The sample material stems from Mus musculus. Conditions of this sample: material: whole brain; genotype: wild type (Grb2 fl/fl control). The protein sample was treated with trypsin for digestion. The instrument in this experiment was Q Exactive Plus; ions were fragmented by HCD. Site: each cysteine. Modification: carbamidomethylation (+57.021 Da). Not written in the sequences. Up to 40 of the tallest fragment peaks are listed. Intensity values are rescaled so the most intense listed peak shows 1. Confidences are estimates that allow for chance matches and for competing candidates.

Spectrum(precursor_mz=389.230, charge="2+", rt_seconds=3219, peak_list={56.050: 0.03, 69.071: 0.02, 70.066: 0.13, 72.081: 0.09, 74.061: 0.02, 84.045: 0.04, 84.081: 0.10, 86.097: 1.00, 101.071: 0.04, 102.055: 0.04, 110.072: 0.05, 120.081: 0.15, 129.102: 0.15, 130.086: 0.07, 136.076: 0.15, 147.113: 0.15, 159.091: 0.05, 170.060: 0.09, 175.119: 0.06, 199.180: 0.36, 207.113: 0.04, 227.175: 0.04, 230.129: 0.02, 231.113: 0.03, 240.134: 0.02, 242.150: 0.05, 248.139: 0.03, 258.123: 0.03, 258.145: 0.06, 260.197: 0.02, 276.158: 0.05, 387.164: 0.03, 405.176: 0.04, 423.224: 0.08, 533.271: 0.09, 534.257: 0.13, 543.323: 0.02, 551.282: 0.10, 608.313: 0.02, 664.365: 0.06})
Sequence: TVGLM[Oxidation]IK
Reliability: moderate
Precursor neutral mass: 776.445 Da
Labelled peaks:
72.081,V immonium
74.061,a1
84.081,K-NH3 immonium
86.097,L/I immonium
129.102,y1-H2O
130.086,y1-NH3
147.113,y1
240.134,b3-H2O
258.145,b3
260.197,y2